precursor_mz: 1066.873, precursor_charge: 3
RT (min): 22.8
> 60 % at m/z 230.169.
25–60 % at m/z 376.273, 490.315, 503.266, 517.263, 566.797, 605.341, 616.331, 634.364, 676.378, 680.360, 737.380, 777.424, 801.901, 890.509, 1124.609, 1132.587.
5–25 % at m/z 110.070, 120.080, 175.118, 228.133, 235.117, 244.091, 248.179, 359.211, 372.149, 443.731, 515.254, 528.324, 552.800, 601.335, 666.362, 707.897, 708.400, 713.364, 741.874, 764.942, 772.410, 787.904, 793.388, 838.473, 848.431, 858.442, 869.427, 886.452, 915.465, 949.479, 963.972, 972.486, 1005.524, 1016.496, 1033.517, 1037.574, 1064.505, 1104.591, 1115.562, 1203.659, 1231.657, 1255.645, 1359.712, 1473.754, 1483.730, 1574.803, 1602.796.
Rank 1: (tmt)-REEQNFVVQNEINNMSFLTADNK(tmt)
How sure: 99%
Could also be: -
Mods: a TMT 6/10/11-plex tag on the N-terminus and a TMT 6/10/11-plex tag on K23
Bonds covered: 19 of 22
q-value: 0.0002
Observed mass: 3197.597 Da
Fragment annotation:
120.08  immonium F
228.13  int. VQ
230.17  whole tag
244.09  int. NE
372.15  int. EQN
376.27  y1
443.73  b5++
490.32  y2
517.26  b6++
566.80  b7++
605.34  y3
616.33  b8++
676.38  y4
680.36  b9++
737.38  b10++
772.41  b4
777.42  y5
793.39  b11-NH3++
801.90  b11++
858.44  b12++
869.43  b5-NH3
886.45  b5
890.51  y6
915.47  b13++
963.97  b14-NH3++
972.49  b14++
1005.52  a6
1016.50  b6-NH3
1033.52  b6
1037.57  y7
1104.59  a7
1115.56  b7-NH3
1124.61  y8
1132.59  b7
1203.66  a8
1231.66  b8
1255.65  y9
1359.71  b9
1473.75  b10
1483.73  y11
1574.80  a11
1602.80  b11

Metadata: Proteins were digested with trypsin. Spectra were acquired by HCD fragmentation.